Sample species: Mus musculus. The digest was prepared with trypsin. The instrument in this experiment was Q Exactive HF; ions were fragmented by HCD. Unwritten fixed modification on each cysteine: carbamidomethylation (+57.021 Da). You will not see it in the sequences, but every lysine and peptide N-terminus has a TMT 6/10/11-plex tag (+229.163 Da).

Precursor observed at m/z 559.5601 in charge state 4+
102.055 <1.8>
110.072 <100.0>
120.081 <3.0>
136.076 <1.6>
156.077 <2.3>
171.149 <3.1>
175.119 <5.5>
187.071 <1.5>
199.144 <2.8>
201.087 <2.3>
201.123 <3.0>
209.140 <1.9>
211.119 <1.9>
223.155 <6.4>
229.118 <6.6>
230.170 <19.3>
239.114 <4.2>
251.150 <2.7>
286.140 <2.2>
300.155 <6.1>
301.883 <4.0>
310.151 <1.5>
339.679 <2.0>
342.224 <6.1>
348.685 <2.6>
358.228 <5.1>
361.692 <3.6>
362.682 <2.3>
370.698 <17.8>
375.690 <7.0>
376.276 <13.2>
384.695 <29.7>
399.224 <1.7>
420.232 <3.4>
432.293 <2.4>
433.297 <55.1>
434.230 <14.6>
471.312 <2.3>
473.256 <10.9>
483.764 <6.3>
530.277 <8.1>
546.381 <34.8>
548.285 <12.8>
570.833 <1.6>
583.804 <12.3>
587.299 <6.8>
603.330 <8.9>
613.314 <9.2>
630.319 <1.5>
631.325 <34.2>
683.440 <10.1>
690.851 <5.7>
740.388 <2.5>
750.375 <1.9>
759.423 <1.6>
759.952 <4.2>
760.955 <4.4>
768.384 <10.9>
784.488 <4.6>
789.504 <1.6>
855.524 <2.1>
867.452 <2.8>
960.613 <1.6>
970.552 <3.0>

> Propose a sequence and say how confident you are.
{"QDGTHVVEAVDATHIGK": 0.99}

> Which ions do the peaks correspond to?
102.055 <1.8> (E immonium)
110.072 <100.0> (H immonium)
120.081 <3.0> (?)
136.076 <1.6> (?)
156.077 <2.3> (?)
171.149 <3.1> (internal VV-CO)
175.119 <5.5> (?)
187.071 <1.5> (internal DA)
199.144 <2.8> (internal VV)
201.087 <2.3> (internal EA)
201.123 <3.0> (internal VE-CO)
209.140 <1.9> (?)
211.119 <1.9> (internal TH-CO)
223.155 <6.4> (internal HI-CO)
229.118 <6.6> (internal VE)
230.170 <19.3> (tag ion)
239.114 <4.2> (internal TH)
251.150 <2.7> (internal HI)
286.140 <2.2> (internal AVD)
300.155 <6.1> (internal VEA)
301.883 <4.0> (?)
310.151 <1.5> (internal ATH)
339.679 <2.0> (?)
342.224 <6.1> (y4++)
348.685 <2.6> (?)
358.228 <5.1> (b1)
361.692 <3.6> (?)
362.682 <2.3> (?)
370.698 <17.8> (?)
375.690 <7.0> (b5-H2O++)
376.276 <13.2> (y1)
384.695 <29.7> (b5++)
399.224 <1.7> (internal VVEA)
420.232 <3.4> (?)
432.293 <2.4> (?)
433.297 <55.1> (y2)
434.230 <14.6> (b6++)
471.312 <2.3> (?)
473.256 <10.9> (b2)
483.764 <6.3> (b7++)
530.277 <8.1> (b3)
546.381 <34.8> (y3)
548.285 <12.8> (b8++)
570.833 <1.6> (y9++)
583.804 <12.3> (b9++)
587.299 <6.8> (?)
603.330 <8.9> (a4)
613.314 <9.2> (b4-H2O)
630.319 <1.5> (?)
631.325 <34.2> (b4)
683.440 <10.1> (y4)
690.851 <5.7> (b11++)
740.388 <2.5> (a5)
750.375 <1.9> (b5-H2O)
759.423 <1.6> (?)
759.952 <4.2> (?)
760.955 <4.4> (?)
768.384 <10.9> (b5)
784.488 <4.6> (y5)
789.504 <1.6> (?)
855.524 <2.1> (y6)
867.452 <2.8> (b6)
960.613 <1.6> (?)
970.552 <3.0> (y7)

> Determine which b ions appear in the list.
b1, b2, b3, b4, b5, b6, b7, b8, b9 and b11.

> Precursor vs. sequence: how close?
With a calculated m/z of 559.5588, the error comes to +2.3 ppm.

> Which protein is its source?
Coagulation factor XIII A chain (F13a1, Q8BH61), residues 447 to 463.

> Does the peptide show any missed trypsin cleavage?
The peptide contains none.